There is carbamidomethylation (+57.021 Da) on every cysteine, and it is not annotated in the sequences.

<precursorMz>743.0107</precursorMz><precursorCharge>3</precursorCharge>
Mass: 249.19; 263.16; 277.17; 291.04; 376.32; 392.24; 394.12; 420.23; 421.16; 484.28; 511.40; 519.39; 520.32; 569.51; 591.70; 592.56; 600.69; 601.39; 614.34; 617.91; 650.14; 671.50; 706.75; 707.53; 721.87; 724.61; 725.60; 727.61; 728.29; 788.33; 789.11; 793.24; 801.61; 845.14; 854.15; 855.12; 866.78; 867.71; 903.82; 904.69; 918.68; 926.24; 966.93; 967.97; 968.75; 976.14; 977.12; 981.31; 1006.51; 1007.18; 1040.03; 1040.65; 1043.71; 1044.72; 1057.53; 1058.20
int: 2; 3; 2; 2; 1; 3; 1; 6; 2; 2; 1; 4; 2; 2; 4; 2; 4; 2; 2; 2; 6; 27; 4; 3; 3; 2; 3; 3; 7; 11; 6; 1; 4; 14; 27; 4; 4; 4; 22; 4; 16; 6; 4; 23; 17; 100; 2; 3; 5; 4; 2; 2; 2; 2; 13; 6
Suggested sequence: IYDFSQYEDVTSQFDNKK 99%
Mods: none; Formula: C100H143N23O35; Calculated monoisotopic mass: 2226.0117 Da; Precursor mass error: -0.6 ppm; Matched intensity: 43%; Bonds covered: 6 of 17; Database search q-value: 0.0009; Protein's organism: Staphylococcus aureus; Precursor neutral mass: 2226.010 Da; Order taken from the database: Q6-V10, T11-K18
Annotated peaks:
y16(2+)	976.14
b16-18(2+)	967.97
y15(2+)	918.68
y14(2+)	845.14
y17(2+)	1057.53
y13(2+)	801.61
b3	392.24
a2	249.19
y8(2+)	484.28
b2	277.17

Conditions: Organism: Staphylococcus aureus subsp. aureus str. Newman. Experimental condition: strain: Newman; material: cells; medium: chemically defined medium without methionine; treatment: methionine addition after methionine deprivation; dose: 10 mM methionine. Proteins were subjected to digestion with trypsin. Fragment m/z values are accurate only to about 0.5.